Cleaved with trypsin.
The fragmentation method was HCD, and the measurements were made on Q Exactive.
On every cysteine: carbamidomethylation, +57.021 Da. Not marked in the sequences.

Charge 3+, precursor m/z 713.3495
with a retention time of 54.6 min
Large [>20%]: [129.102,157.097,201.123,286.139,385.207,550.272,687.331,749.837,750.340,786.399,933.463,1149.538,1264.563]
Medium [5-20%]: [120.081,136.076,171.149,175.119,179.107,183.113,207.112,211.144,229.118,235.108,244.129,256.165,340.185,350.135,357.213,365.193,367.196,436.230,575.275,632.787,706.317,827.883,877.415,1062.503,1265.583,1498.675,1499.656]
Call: GVEVVGVSFDSEFVHNAW[Trp->Kynurenin]R
Confidence: 90%
Chemical formula: C96H140N26O30
Monoisotopic mass: 2137.0229 Da
Mass error: +1.8 ppm
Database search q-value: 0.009
Order taken from the database: G1-V2, G6-V7
Ions assigned:
ion	m/z
immonium F	120.081
a2	129.102
b2	157.097
y1	175.119
internal VE-CO	201.123
internal SF-CO	207.112
internal VE	229.118
internal SF	235.108
internal GVS	244.129
internal VVG	256.165
b3	286.139
internal SFD	350.135
a4	357.213
y2	365.193
b4-H2O	367.196
b4	385.207
y3	436.230
y4	550.272
y9 2+	575.275
y10 2+	632.787
y5	687.331
y11 2+	706.317
y12 2+	749.837
y12 2+ 13C	750.340
y6	786.399
y14 2+	827.883
y15 2+	877.415
y7	933.463
y8	1062.503
y9	1149.538
y10	1264.563
y12	1498.675